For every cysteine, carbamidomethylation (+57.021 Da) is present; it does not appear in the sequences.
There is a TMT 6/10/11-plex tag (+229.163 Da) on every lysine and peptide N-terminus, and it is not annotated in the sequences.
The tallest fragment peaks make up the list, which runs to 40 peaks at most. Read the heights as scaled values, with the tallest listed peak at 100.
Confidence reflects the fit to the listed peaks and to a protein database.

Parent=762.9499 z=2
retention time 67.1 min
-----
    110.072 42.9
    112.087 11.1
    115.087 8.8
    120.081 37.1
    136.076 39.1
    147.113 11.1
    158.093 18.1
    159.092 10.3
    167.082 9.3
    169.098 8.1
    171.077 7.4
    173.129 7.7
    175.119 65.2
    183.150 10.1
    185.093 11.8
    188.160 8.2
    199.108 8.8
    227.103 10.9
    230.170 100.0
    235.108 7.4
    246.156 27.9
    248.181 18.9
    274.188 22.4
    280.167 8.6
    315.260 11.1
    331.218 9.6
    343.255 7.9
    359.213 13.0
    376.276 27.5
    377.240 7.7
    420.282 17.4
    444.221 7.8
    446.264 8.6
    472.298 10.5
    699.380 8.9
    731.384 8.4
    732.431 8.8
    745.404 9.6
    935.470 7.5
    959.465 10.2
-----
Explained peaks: 230.170 = whole tag, 175.119 = y1, 158.093 = y1-NH3, 359.213 = b1, 112.087 = R-NH3 immonium, 472.298 = b2, 331.218 = a1, 699.380 = y6
Rank 1: ELLIQEVPAQR
Confidence: 90%
Modified residues: only the fixed ones
Molecular formula: C65[13C]4H118N17[15N]O20
Calculated mass: 1523.8874 Da
Mass error: -1.4 ppm
Intensity explained: 34%
Cleavages seen: 4 of 10
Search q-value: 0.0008
Protein: Precocious dissociation of sisters 5, isoform A (pds5, A1Z8S6)
Neutral mass: 1523.885 Da

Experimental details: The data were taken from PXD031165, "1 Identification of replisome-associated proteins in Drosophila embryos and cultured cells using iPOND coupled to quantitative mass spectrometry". Sample species: Drosophila melanogaster. The sample: extract: iPOND streptavidin pull-down of EdU-labelled nascent chromatin; multiplexed conditions: EdU pulse and thymidine chase replicates. Proteins were digested with trypsin. Fragmentation | HCD.